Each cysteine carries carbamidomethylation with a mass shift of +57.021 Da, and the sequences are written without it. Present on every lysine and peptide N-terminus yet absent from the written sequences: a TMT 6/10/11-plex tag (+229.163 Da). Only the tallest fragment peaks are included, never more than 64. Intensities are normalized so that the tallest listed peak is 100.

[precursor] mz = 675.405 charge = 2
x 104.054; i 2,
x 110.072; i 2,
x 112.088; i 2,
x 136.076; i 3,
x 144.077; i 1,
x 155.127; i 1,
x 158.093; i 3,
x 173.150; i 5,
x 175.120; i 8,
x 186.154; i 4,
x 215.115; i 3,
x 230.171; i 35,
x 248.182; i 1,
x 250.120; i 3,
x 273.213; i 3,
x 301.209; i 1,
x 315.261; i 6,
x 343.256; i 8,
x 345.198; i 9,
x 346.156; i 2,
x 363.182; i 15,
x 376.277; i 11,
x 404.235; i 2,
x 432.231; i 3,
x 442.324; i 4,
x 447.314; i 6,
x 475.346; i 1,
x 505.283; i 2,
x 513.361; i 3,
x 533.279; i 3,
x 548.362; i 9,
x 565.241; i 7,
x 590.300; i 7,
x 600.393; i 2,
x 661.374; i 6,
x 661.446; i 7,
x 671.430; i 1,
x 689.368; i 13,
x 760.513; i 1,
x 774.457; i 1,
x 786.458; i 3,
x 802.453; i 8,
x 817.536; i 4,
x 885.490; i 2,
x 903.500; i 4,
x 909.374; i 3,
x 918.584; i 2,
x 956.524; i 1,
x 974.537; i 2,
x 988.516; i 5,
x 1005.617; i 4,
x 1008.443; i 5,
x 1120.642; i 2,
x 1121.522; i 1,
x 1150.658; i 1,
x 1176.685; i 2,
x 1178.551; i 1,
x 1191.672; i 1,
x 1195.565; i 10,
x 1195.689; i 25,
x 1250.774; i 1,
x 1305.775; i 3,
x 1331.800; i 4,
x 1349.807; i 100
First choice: DSTGVITAK
Posterior probability: 99%
Could also be: -
Calculated monoisotopic mass: 1348.7968 Da | Explained intensity: 60% | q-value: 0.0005 | Protein match: 2-aminoethylphosphonate ABC transporter substrate-binding protein (H16_B1950, Q0JZU2) | Protein positions: 63-71 | Observed mass: 1348.795 Da | Order taken from the database: none
Annotation:
mz,ion
1349.81,prec
230.17,cleaved tag
689.37,b5
376.28,y1
548.36,y3
345.20,b1
802.45,b6
590.30,b4
661.45,y4
661.37,a5
447.31,y2
1005.62,y8
903.50,b7
817.54,y6
432.23,b2
533.28,b3
974.54,b8
404.24,a2
918.58,y7
505.28,a3
885.49,b7-18
760.51,y5
956.52,b8-18
774.46,a6

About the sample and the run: Organism: Cupriavidus necator H16. Recorded for this sample: strain: H16; material: cells. Digested with trypsin. Acquisition was done on Q Exactive. The software merged each recognised isotope cluster into one peak at charge 1.